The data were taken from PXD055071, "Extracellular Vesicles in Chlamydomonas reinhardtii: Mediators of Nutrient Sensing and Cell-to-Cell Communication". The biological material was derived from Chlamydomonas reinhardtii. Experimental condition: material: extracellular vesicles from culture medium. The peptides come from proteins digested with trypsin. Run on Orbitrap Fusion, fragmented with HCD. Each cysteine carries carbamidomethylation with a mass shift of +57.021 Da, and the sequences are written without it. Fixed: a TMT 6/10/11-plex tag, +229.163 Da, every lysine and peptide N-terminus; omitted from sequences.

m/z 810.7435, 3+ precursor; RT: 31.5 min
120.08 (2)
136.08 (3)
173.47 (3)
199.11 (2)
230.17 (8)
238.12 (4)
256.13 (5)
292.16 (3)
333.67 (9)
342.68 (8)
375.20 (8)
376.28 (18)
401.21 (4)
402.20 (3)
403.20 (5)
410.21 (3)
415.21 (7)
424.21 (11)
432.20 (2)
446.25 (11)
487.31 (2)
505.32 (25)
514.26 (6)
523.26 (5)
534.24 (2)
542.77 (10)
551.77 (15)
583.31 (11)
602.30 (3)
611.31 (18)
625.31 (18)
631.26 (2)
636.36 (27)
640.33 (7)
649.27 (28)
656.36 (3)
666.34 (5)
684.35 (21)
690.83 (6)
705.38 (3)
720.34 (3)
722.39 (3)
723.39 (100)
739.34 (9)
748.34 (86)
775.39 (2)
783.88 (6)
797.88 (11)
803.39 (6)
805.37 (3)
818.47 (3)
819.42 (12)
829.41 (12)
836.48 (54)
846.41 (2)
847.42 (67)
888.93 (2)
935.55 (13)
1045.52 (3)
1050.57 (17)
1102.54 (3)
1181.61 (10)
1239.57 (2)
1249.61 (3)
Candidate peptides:
* TDHTYPTGFMDVISMEK (0.99)
Modified residues: only the fixed ones | Calculated mass: 2429.2013 Da | Bond coverage: 14 of 16 | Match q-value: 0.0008 | Protein match: 40S ribosomal protein S4 (CHLRE_06g308250v5, A8IMP6) | Species: Chlamydomonas reinhardtii | Order not fixed by the main ion series: T1-D2, P6-T7
Matched peaks: y1+ at 376.28, y2+ at 505.32, y3+ at 636.36, y4+ at 723.39, y5+ at 836.48, y6+ at 935.55, y7+ at 1050.57, y8+ at 1181.61, b2+ at 446.25, b3+ at 583.31, b3++ at 292.16, b4+ at 684.35, b4++ at 342.68, b5+ at 847.42, b5++ at 424.21, b7+ at 1045.52, b7++ at 523.26, b8+ at 1102.54, b8++ at 551.77, b9+ at 1249.61, b9++ at 625.31, b10++ at 690.83, b11++ at 748.34, b12++ at 797.88, y2-H2O+ at 487.31, y4-H2O+ at 705.38, y5-H2O+ at 818.47, b4-H2O+ at 666.34, b4-H2O++ at 333.67, b5-H2O+ at 829.41, b5-H2O++ at 415.21, b7-H2O++ at 514.26, b8-H2O++ at 542.77, b11-H2O++ at 739.34, b14-H2O++ at 888.93, a4+ at 656.36, a5+ at 819.42, PT internal at 199.11, PTG-H2O internal at 238.12, PTG internal at 256.13, PTGF internal at 403.20, PTGFMD internal at 649.27, F immonium at 120.08, Y immonium at 136.08, whole tag at 230.17